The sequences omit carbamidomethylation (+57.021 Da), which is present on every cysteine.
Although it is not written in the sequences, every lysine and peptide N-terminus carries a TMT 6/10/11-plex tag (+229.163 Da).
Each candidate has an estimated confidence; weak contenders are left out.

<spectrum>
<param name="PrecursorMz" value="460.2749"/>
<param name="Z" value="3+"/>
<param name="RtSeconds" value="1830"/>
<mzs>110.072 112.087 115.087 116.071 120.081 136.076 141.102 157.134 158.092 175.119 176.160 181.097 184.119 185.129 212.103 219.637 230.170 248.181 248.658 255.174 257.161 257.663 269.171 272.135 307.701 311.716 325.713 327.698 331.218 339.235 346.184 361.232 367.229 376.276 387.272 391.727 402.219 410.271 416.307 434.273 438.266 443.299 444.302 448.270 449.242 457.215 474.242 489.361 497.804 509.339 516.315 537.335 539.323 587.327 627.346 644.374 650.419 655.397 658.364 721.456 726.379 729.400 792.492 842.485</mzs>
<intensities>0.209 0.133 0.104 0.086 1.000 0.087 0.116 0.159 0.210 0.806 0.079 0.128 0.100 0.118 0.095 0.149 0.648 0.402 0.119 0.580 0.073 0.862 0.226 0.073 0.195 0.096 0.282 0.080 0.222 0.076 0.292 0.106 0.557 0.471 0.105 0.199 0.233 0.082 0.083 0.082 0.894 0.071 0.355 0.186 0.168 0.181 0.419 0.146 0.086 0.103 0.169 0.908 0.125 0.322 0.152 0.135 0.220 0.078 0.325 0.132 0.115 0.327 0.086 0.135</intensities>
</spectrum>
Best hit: HAVLAALQGNR
Confidence in the match: 0.99
Molecular formula: C57[13C]4H104N19[15N]O16; Precursor error: -1.1 ppm; Matched intensity: 53%
Assignments: 175.12 -> y1; 346.18 -> y3; 474.24 -> y4; 587.33 -> y5; 658.36 -> y6; 729.40 -> y7; 842.49 -> y8; 367.23 -> b1; 184.12 -> b1++; 438.27 -> b2; 219.64 -> b2++; 537.34 -> b3; 269.17 -> b3++; 650.42 -> b4; 325.71 -> b4++; 721.46 -> b5; 361.23 -> b5++; 792.49 -> b6; 158.09 -> y1-NH3; 272.14 -> y2-NH3; 457.22 -> y4-NH3; 339.24 -> a1; 410.27 -> a2; 509.34 -> a3; 157.13 -> internal LA-CO; 185.13 -> internal LA; 110.07 -> H immonium; 112.09 -> R-NH3 immonium; 230.17 -> intact tag

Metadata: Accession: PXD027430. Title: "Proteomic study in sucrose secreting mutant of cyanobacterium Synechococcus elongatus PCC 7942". Source organism: Synechococcus elongatus PCC 7942 = FACHB-805. Sample conditions: strain: PCC 7942. The proteins had been digested by trypsin. Run on Q Exactive HF.